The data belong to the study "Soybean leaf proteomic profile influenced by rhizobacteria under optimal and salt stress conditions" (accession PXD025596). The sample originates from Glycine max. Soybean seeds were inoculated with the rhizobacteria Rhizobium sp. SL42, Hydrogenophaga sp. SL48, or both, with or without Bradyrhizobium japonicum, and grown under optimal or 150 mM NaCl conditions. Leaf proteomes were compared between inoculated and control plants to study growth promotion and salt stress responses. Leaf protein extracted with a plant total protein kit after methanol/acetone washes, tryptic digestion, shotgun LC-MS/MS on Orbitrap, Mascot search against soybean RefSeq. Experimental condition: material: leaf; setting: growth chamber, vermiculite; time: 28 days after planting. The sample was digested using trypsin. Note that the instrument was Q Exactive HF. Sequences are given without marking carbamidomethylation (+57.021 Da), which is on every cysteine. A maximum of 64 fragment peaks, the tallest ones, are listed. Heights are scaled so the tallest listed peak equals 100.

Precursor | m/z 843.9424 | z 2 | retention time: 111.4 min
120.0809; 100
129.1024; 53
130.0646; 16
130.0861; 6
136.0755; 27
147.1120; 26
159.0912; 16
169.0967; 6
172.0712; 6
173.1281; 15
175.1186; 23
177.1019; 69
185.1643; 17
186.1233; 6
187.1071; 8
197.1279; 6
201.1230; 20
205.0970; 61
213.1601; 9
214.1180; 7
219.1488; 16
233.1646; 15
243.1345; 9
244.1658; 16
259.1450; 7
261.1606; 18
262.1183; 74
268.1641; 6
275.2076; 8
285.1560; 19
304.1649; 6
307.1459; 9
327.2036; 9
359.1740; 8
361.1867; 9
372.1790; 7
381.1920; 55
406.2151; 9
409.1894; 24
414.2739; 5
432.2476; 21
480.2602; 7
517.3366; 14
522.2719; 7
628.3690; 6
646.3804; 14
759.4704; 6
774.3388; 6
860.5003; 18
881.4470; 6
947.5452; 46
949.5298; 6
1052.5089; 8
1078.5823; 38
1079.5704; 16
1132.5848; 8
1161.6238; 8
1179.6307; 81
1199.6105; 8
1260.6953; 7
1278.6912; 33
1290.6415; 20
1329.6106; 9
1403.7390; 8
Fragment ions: 147.11 (y1 +K); 275.21 (y2 +K); 517.34 (y4 +EL); 646.38 (y5 +E); 759.47 (y6 +L); 860.50 (y7 +T); 947.55 (y8 +S); 1078.58 (y9 +M); 1179.63 (y10 +T); 1278.69 (y11 +V); 205.10 (b2 +GF); 262.12 (b3 +G); 409.19 (b4 +F); 129.10 (y1-18); 130.09 (y1-17); 628.37 (y5-18); 1161.62 (y10-18); 1260.70 (y11-18); 177.10 (a2); 381.19 (a4); 173.13 (VT-28 internal); 201.12 (VT internal); 243.13 (LE internal); 304.16 (GFV internal); 372.18 (LEE internal); 120.08 (imm. F)
Call: GFGFVTMSTLEELKK
How sure: 99%
Other contenders: nothing close
Mods: none
Calculated mass: 1685.8698 Da
Matched intensity: 66%
Backbone bonds with an ion: 12 of 14
Measured neutral mass: 1685.870 Da
Order not shown by the fragments: G1-F2, E12-L13